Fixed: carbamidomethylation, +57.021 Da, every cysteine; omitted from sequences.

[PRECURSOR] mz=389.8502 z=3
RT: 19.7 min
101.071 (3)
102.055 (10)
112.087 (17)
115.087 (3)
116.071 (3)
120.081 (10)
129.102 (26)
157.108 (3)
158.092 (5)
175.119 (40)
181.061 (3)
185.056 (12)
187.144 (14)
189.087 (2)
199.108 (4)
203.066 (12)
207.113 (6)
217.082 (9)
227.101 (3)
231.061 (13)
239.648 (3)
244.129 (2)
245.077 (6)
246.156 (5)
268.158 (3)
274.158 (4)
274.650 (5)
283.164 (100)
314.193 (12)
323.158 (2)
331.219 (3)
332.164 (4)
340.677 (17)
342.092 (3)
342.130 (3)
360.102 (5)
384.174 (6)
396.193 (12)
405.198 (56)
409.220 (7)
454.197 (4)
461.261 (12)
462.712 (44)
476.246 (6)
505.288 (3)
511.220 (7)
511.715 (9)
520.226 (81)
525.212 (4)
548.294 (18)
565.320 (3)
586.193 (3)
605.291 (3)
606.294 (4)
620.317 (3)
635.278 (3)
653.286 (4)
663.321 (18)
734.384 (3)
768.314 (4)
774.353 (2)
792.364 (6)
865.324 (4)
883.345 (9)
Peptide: KDDEDSFRR (prob. 0.99)
Elemental formula: C47H74N16O19
Taxon: Homo sapiens
Precursor neutral mass: 1166.529 Da
Residues the ladder does not order: none
Annotated peaks:
175.119: y1
331.219: y2
239.648: y3^2
565.320: y4
283.164: y4^2
340.677: y5^2
405.198: y6^2
462.712: y7^2
520.226: y8^2
244.129: b2
157.108: y1-H2O
158.092: y1-NH3
314.193: y2-NH3
461.261: y3-NH3
548.294: y4-NH3
274.158: y4-H2O^2
274.650: y4-NH3^2
663.321: y5-NH3
332.164: y5-NH3^2
792.364: y6-NH3
396.193: y6-H2O^2
454.197: y7-NH3^2
511.220: y8-H2O^2
511.715: y8-NH3^2
227.101: b2-NH3
342.130: b3-NH3
586.193: b5-NH3
384.174: parent-NH3^3
185.056: internal DS-H2O
203.066: internal DS
217.082: internal DE-CO
231.061: internal DD
245.077: internal DE
342.092: internal DDE-H2O
360.102: internal DDE
102.055: Imm-E
112.087: Imm-R-NH3
120.081: Imm-F

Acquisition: Species sampled: Homo sapiens. Recorded for this sample: strain: VCaP; material: prostate cancer cell line. Digestion protease: trypsin. Instrument: Q Exactive Plus, HCD.